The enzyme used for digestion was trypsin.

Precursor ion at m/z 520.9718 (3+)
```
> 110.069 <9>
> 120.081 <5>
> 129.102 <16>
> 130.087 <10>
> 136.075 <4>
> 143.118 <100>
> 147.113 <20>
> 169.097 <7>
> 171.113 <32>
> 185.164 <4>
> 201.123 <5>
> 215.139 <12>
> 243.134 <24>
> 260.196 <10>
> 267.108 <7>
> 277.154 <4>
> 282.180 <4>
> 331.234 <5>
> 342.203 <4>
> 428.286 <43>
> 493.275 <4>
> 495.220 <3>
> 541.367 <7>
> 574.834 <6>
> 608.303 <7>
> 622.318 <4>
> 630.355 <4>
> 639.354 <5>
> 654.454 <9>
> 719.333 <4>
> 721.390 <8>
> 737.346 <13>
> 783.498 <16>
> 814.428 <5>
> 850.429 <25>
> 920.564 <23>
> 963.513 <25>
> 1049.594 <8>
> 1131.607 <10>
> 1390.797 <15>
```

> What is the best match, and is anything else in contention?
AVLEVEHELLPALK
Probability: 99%

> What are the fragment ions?
imm(H) (110.069), y1-H2O (129.102), y1-NH3 (130.087), a2 (143.118), y1 (147.113), int(PA) (169.097), b2 (171.113), int(LE-CO) (215.139), int(LE) (243.134), y2 (260.196), int(EH) (267.108), int(LPA) (282.180), y3 (331.234), int(VLE) (342.203), y4 (428.286), int(HELL) (493.275), int(EVEH) (495.220), y5 (541.367), y10(2+) (574.834), y11-H2O(2+) (630.355), y11(2+) (639.354), y6 (654.454), y7 (783.498), y8 (920.564), y9 (1049.594), y12 (1390.797)

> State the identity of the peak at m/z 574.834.
The ion observed at m/z 574.834 is y10(2+). It represents the last 10 residues (VEHELLPALK), charge 2+.

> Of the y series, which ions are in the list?
y1, y2, y3, y4, y5, y6, y7, y8, y9, y10, y11 and y12.